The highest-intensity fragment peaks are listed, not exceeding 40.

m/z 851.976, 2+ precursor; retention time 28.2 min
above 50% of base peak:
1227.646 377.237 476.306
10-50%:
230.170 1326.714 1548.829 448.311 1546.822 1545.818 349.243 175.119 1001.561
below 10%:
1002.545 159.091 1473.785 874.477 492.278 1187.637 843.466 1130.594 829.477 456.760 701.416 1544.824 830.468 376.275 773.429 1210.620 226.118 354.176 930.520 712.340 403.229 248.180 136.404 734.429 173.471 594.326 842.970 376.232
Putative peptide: (+229.16)-FVPQQTAWIVER
Confidence in the match: 0.99
Competing matches: none
Chemical formula: C77[13C]4H124N19[15N]O20
Theoretical neutral mass: 1701.9405 Da
Cleavages seen: 10 of 11
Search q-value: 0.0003
Protein match: Prohibitin-like protein (CTHT_0041710, G0SAB8)
Protein positions: 92-103
Peak annotations: [(159.091, "imm. W"), (175.119, "y1"), (226.118, "internal PQ"), (230.170, "whole tag"), (349.243, "a1"), (354.176, "internal PQQ"), (377.237, "b1"), (403.229, "y3"), (448.311, "a2"), (476.306, "b2"), (701.416, "b4"), (712.340, "internal PQQTAW"), (773.429, "y6"), (829.477, "b5"), (842.970, "precursor-H2O++"), (843.466, "precursor-NH3++"), (874.477, "y7"), (930.520, "b6"), (1001.561, "b7"), (1130.594, "y9"), (1187.637, "b8"), (1210.620, "y10-NH3"), (1227.646, "y10"), (1326.714, "y11")]

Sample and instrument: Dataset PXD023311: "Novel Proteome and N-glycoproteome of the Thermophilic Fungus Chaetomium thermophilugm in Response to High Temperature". The sample was obtained from Thermochaetoides thermophila. Sample conditions: strain: CGMCC 3.17990; material: mycelium; medium: CCM medium; time: 3 days growth; temperature: 30, 50 and 55 °C mixed in one TMT set; fraction: 18. Cleaved with trypsin. Precursors were fragmented using HCD; instrument: Q Exactive Plus.